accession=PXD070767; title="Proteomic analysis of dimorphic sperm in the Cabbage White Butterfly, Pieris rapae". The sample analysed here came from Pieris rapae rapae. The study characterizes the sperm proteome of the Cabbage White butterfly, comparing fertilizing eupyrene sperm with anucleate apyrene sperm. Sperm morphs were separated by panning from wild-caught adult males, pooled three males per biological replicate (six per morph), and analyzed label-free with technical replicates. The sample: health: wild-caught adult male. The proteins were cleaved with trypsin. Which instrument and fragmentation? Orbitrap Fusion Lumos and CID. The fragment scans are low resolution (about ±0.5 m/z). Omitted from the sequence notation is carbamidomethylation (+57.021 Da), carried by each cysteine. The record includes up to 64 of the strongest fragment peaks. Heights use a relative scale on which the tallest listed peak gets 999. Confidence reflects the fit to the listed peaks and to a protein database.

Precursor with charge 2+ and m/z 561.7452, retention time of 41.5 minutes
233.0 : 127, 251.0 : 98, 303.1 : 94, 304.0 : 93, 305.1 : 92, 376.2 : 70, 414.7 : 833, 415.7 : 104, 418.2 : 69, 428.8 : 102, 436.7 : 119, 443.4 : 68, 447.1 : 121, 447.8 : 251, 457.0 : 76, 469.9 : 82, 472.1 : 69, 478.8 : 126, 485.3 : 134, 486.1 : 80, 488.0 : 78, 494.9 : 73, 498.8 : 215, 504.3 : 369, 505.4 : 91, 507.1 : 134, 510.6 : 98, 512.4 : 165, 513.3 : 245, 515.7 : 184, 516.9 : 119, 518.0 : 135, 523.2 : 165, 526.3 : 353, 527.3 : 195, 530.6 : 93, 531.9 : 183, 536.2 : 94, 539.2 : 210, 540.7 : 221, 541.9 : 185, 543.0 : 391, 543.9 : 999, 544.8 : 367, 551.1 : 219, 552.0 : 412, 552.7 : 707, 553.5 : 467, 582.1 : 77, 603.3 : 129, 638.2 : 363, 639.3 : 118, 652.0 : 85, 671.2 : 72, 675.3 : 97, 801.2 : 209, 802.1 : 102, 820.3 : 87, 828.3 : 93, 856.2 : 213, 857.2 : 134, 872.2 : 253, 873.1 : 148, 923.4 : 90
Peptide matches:
#1 YSAYGYDQR (confident, 99%)
Calculated mass: 1121.4778 Da; Error: -1.7 ppm; Share of listed intensity explained: 21%; Bonds covered: 5 of 8; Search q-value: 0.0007; Protein: Uncharacterized protein (PMACD_LOCUS16062, A0A821Y7V4); Residues: 278-286; Order not shown by the fragments: Y1-S2, G5-Y6, Q8-R9
Matched peaks: 552.7 [precursor-H2O^2+], 638.2 [y(5)], 872.2 [y(7)], 801.2 [y(6)], 873.1 [y(7) 13C], 485.3 [b(4)], 233.0 [b(2)-H2O], 436.7 [y(7)^2+], 639.3 [y(5) 13C], 251.0 [b(2)], 303.1 [y(2)], 820.3 [b(7)], 457.0 [a(4)], 418.2 [y(3)]